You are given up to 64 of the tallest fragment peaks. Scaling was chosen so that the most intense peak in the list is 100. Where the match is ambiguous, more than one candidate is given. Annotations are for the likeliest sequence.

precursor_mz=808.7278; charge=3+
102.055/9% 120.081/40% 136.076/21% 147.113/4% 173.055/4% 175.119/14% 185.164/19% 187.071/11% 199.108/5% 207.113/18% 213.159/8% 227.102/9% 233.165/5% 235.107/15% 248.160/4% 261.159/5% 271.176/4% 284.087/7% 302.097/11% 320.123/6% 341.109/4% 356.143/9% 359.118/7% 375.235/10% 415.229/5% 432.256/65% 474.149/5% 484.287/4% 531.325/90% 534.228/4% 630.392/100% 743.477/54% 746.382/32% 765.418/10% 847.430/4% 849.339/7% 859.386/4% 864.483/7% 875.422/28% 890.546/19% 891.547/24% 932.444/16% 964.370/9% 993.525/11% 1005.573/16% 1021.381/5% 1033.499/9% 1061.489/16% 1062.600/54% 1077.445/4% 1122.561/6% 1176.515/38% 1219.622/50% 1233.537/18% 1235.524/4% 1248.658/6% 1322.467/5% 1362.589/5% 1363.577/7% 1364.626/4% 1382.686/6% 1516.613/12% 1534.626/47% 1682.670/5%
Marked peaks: y1 (175.119), y3 (375.235), y4 (432.256), y5 (531.325), y6 (630.392), y7 (743.477), y8 (890.546), y9 (1005.573), y10 (1062.600), y12 (1248.658), b2 (213.159), b4 (484.287), b6 (746.382), b7 (875.422), b8 (932.444), b9 (1061.489), b10 (1176.515), b11 (1233.537), b12 (1362.589), b14 (1534.626), y2-NH3 (271.176), y4-NH3 (415.229), b14-H2O (1516.613), a2 (185.164), a7 (847.430), a9 (1033.499), internal DG (173.055), internal EG (187.071), internal FL-CO (233.165), internal FL (261.159), internal DEG-H2O (284.087), internal DEG (302.097), internal GDF (320.123), internal GEDG (359.118), internal DRFD (534.228), imm(E) (102.055), imm(F) (120.081)
Candidate: VIDRFDEGEDGEGDFLVVGSIR 99%
Elemental formula: C105H162N28O38
Precursor mass error: +0.4 ppm
Backbone bonds with an ion: 17 of 21
Precursor neutral mass: 2423.162 Da
Residues the ladder does not order: V1-I2, D3-R4, F5-D6, S20-I21

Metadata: Protein cleavage by trypsin. Instrument: Orbitrap Fusion Lumos.